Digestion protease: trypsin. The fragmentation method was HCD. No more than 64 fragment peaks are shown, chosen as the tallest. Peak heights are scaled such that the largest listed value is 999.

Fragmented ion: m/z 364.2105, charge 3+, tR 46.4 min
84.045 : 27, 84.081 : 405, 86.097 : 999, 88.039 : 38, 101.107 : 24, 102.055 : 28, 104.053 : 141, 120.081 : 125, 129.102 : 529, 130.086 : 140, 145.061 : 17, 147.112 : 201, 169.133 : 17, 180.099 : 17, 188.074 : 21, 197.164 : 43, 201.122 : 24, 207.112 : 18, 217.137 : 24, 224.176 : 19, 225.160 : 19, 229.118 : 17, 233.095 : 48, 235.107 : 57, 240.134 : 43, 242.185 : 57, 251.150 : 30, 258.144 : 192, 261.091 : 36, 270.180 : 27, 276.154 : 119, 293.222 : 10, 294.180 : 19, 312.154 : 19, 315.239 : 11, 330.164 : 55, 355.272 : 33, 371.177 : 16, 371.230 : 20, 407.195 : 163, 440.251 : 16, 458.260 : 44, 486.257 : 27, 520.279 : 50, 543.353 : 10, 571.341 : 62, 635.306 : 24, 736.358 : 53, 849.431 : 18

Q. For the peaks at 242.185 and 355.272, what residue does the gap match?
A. Measured gap 113.087 versus residue mass 113.084: a match to leucine or isoleucine (L/I).

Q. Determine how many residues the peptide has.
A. The peptide has 9 residues.

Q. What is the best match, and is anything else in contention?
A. IKITDLMEK [99%]

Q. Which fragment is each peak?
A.
y1 147.112
y2 276.154
y3 407.195
y4 520.279
y5 635.306
y6 736.358
y7 849.431
b2 242.185
b3 355.272
b5 571.341
y1-H2O 129.102
y1-NH3 130.086
y2-H2O 258.144
b2-H2O 224.176
b2-NH3 225.160
b3-H2O^2 169.133
a5 543.353
int DL-CO 201.122
int DL 229.118
int ME-CO 233.095
int ME 261.091
int ITD-H2O 312.154
int ITD 330.164
int KITD 458.260
imm(E-H2O) 84.045
imm(K-NH3) 84.081
imm(L/I) 86.097
imm(D) 88.039
imm(K) 101.107
imm(E) 102.055
imm(M) 104.053

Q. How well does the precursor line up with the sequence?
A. A theoretical m/z of 364.2107 puts the error at -0.7 ppm.

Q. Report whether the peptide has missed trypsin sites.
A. Missed after K2; count 1.